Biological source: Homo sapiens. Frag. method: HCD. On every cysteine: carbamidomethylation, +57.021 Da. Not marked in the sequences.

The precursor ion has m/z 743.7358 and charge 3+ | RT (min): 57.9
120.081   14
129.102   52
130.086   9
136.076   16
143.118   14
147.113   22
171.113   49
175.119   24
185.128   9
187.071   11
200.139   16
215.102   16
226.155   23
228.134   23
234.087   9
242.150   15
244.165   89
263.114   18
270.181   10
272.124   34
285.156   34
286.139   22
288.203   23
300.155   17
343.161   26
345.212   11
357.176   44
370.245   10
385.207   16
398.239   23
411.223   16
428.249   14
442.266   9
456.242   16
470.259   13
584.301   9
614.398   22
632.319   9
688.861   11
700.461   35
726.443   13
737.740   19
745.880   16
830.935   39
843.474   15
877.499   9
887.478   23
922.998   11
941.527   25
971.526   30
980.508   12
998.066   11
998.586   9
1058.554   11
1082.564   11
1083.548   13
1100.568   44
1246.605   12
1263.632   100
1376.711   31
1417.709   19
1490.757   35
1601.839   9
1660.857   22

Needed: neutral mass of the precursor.
The m/z less the proton mass (1.00728), all multiplied by 3, is 2228.186 Da.

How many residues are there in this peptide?
A total of 20 residues.

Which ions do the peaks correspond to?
{"y1": 147.113, "y2": 244.165, "y3": 345.212, "y5": 614.398, "y7": 843.474, "y8": 971.526, "y9": 1100.568, "y10": 1263.632, "y10^2": 632.319, "y11": 1376.711, "y11^2": 688.861, "y12": 1490.757, "y12^2": 745.880, "y14": 1660.857, "y14^2": 830.935, "y15^2": 887.478, "y16^2": 922.998, "y17^2": 980.508, "y19^2": 1058.554, "b2": 171.113, "b3": 270.181, "b4": 385.207, "b5": 456.242, "y1-18": 129.102, "y1-17": 130.086, "y2-18": 226.155, "y9-18": 1082.564, "y9-17": 1083.548, "y10-17": 1246.605, "a2": 143.118, "a5": 428.249, "internal AL": 185.128, "internal DA": 187.071, "internal LN-28": 200.139, "internal VD": 215.102, "internal LN": 228.134, "internal ALG": 242.150, "internal GVD": 272.124, "internal GLN": 285.156, "internal VDA": 286.139, "internal DAL": 300.155, "internal GVDA": 343.161, "internal DALG": 357.176, "internal LGLN": 398.239, "immonium Y": 136.076}

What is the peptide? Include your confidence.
{"LGVDALGLNIYEQNDRLTPK": "99%"}

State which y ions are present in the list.
y1, y2, y3, y5, y7, y8, y9, y10, y11, y12, y14, y15, y16, y17 and y19.

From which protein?
Moesin (MSN, P26038), residues 218 to 237.